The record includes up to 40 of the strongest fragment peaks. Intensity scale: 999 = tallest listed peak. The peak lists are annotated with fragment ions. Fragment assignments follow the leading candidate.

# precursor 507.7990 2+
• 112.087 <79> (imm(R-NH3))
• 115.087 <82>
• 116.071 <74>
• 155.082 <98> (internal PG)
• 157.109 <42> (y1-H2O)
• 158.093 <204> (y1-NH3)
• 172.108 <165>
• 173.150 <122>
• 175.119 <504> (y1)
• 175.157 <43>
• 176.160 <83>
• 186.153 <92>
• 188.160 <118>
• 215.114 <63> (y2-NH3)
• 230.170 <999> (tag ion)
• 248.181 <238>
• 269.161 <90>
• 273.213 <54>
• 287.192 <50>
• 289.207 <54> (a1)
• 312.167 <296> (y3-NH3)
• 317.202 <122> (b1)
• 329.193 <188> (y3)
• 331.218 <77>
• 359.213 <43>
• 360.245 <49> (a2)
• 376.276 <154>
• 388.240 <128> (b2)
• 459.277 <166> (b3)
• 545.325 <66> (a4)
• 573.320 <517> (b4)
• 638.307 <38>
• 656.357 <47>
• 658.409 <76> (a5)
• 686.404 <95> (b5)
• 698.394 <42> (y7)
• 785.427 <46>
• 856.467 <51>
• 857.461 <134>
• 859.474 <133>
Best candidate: [TMT6plex]-SAANLPGR
Confidence: high
Mods: a TMT 6/10/11-plex tag on the N-terminus; Calculated monoisotopic mass: 1013.5821 Da; Intensity explained: 66%; Cleavages seen: 6 of 7; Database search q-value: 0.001; Measured neutral mass: 1013.583 Da

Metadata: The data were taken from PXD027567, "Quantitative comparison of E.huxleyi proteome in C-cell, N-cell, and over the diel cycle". Sample species: Emiliania huxleyi. Proteolytic enzyme: trypsin. Tandem mass spectra were obtained on Q Exactive HF by means of HCD fragmentation.